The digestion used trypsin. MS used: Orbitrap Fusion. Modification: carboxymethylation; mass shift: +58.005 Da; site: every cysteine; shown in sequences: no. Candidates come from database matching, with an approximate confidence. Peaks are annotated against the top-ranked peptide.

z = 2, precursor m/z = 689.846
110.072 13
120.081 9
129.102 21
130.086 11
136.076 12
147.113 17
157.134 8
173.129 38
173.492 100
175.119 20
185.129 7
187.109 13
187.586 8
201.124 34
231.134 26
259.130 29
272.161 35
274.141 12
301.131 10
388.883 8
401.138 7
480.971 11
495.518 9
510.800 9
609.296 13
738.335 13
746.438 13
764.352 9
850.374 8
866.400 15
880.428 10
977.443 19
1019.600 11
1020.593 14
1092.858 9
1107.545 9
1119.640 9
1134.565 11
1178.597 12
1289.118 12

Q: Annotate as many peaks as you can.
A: 120.081 (immonium F), 129.102 (y1-H2O), 130.086 (y1-NH3), 147.113 (y1), 173.129 (a2), 201.124 (b2), 272.161 (b3), 609.296 (y5), 738.335 (y6), 866.400 (y7), 977.443 (y8-NH3), 1107.545 (y9), 1178.597 (y10)

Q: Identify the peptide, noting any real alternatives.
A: SLALQQEEDFAK
Assignment confidence: very high, 99%

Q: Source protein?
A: Limbin (EVC2, Q86UK5), residues 513 to 524.

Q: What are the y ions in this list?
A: y1, y5, y6, y7, y9 and y10.

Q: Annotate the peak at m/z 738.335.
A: Ion: y6. m/z: 738.335. Corresponds to the last 6 residues (EEDFAK), charge 1+.

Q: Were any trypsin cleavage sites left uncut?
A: Missed cleavages: none.